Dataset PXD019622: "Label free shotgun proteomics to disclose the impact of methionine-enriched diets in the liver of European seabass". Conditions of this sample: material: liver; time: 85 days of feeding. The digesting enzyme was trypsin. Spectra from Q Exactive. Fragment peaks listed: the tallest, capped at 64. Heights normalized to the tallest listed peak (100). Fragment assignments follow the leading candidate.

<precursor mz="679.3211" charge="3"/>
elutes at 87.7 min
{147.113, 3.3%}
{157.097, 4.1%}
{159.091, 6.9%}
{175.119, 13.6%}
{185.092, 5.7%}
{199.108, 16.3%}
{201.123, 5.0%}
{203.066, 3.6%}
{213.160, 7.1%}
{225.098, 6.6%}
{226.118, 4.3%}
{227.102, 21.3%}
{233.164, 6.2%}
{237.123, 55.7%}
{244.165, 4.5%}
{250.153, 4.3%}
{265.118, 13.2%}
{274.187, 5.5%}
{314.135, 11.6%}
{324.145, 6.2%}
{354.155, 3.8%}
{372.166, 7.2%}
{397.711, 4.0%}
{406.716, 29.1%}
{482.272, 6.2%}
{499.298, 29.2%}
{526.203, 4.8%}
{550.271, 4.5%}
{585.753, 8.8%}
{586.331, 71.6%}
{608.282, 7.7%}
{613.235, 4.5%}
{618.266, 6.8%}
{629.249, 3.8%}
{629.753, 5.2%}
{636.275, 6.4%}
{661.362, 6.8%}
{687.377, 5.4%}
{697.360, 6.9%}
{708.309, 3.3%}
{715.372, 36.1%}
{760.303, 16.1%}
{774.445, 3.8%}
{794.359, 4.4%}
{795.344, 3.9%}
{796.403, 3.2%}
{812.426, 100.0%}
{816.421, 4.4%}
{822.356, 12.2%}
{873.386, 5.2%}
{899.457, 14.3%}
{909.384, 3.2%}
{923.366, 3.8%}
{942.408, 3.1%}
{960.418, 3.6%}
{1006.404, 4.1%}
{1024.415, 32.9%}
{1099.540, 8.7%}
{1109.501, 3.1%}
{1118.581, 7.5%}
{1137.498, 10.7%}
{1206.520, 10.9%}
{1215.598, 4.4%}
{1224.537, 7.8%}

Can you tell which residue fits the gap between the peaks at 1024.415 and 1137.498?
A difference of 113.083 is observed; it matches leucine or isoleucine (L/I), residue mass 113.084.

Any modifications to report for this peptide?
No modification to report.

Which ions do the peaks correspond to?
SP-CO internal = 157.097; W immonium = 159.091; y1 = 175.119; SP internal = 185.092; PE-CO internal = 199.108; LS internal = 201.123; SD internal = 203.066; SH internal = 225.098; PQ internal = 226.118; PE internal = 227.102; a2 = 237.123; y4++ = 250.153; b2 = 265.118; y2 = 274.187; SPE internal = 314.135; HW internal = 324.145; FSH-H2O internal = 354.155; FSH internal = 372.166; y7-H2O++ = 397.711; y7++ = 406.716; y4-NH3 = 482.272; y4 = 499.298; HWSD internal = 526.203; y5 = 586.331; a5 = 608.282; b5-H2O = 618.266; b5 = 636.275; y6-H2O = 697.360; y6 = 715.372; a6 = 794.359; y7 = 812.426; b6 = 822.356; y8 = 899.457; b7 = 909.384; b8-H2O = 1006.404; b8 = 1024.415; a9 = 1109.501; b9 = 1137.498; b10-H2O = 1206.520; b10 = 1224.537

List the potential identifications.
TYFSHWSDLSPESPQVR, probability 0.99

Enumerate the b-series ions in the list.
b2, b5, b6, b7, b8, b9 and b10.

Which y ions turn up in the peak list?
y1, y2, y4, y5, y6, y7 and y8.

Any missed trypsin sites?
Zero missed sites.

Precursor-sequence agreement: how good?
The error is -1.0 ppm, given a calculated m/z of 679.3218.